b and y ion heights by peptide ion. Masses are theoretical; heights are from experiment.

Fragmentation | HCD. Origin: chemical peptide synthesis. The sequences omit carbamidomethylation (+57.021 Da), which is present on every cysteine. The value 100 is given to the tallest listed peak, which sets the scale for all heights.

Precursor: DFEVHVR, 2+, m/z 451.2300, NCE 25
- [175.119, 12.0] [y1]
- [255.661, 7.0] [y4++]
- [263.103, 41.0] [b2]
- [274.187, 15.0] [y2]
- [320.182, 16.0] [y5++]
- [392.145, 31.0] [b3]
- [393.716, 35.0] [y6++]
- [411.246, 57.0] [y3]
- [491.214, 3.0] [b4]
- [510.315, 64.0] [y4]
- [628.273, 7.0] [b5]
- [639.357, 100.0] [y5]
- [727.341, 4.0] [b6]

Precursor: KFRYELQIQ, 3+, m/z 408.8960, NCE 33
- [147.076, 100.0] [y1]
- [260.160, 7.5] [y2]
- [362.692, 12.5] [b5++]
- [419.235, 42.5] [b6++]
- [432.272, 2.5] [b3]
- [475.259, 21.3] [y7++]
- [483.264, 38.7] [b7++]
- [539.806, 2.5] [b8++]
- [724.378, 10.0] [b5]
- [837.462, 15.0] [b6]
- [949.510, 1.2] [y7]
- [965.520, 17.5] [b7]

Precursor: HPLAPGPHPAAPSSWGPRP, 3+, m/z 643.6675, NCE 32
- [116.071, 2.0] [y1]
- [235.119, 50.0] [b2]
- [335.687, 7.0] [b7++]
- [348.203, 3.0] [b3]
- [369.224, 2.0] [y3]
- [404.217, 29.0] [b8++]
- [419.240, 11.0] [b4]
- [426.246, 7.0] [y4]
- [442.225, 12.0] [y8++]
- [452.743, 6.0] [b9++]
- [477.743, 7.0] [y9++]
- [488.262, 12.0] [b10++]
- [523.780, 12.0] [b11++]
- [561.788, 35.0] [y11++]
- [573.314, 29.0] [b6]
- [612.325, 4.0] [y5]
- [630.318, 6.0] [y12++]
- [670.367, 22.0] [b7]
- [678.844, 5.0] [y13++]
- [699.357, 8.0] [y6]
- [707.355, 8.0] [y14++]
- [755.881, 100.0] [y15++]
- [786.389, 10.0] [y7]
- [791.400, 45.0] [y16++]
- [807.426, 18.0] [b8]
- [847.942, 26.0] [y17++]
- [883.442, 86.0] [y8]
- [896.468, 74.0] [y18++]
- [954.479, 35.0] [y9]
- [1025.516, 22.0] [y10]
- [1122.569, 77.0] [y11]
- [1259.628, 2.0] [y12]
- [1510.755, 1.0] [y15]

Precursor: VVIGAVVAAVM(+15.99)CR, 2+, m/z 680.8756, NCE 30
- [175.119, 24.0] [y1]
- [199.144, 71.0] [b2]
- [312.228, 9.0] [b3]
- [335.150, 7.0] [y2]
- [369.250, 16.0] [b4]
- [440.287, 51.0] [b5]
- [461.236, 2.0] [y8++]
- [482.185, 12.0] [y3]
- [539.355, 24.0] [b6]
- [581.253, 27.0] [y4]
- [581.807, 4.0] [y11++]
- [638.424, 6.0] [b7]
- [652.291, 49.0] [y5]
- [709.461, 4.0] [b8]
- [723.328, 96.0] [y6]
- [780.498, 4.0] [b9]
- [822.396, 100.0] [y7]
- [921.464, 50.0] [y8]
- [992.502, 14.0] [y9]
- [1049.523, 58.0] [y10]
- [1162.607, 32.0] [y11]

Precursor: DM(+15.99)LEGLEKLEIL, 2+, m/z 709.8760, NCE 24
- [132.102, 25.0] [y1]
- [245.186, 86.0] [y2]
- [263.070, 55.0] [b2]
- [374.229, 9.0] [y3]
- [376.154, 26.0] [b3]
- [429.271, 7.0] [y7++]
- [466.723, 5.0] [b8++]
- [505.196, 23.0] [b4]
- [523.265, 14.0] [b9++]
- [587.787, 100.0] [b10++]
- [615.408, 10.0] [y5]
- [644.329, 59.0] [b11++]
- [675.302, 13.0] [b6]
- [744.450, 16.0] [y6]
- [804.344, 14.0] [b7]
- [857.534, 5.0] [y7]
- [914.556, 31.0] [y8]
- [932.439, 4.0] [b8]
- [1043.598, 20.0] [y9]
- [1045.523, 18.0] [b9]
- [1156.682, 15.0] [y10]
- [1174.566, 92.0] [b10]
- [1287.650, 7.0] [b11]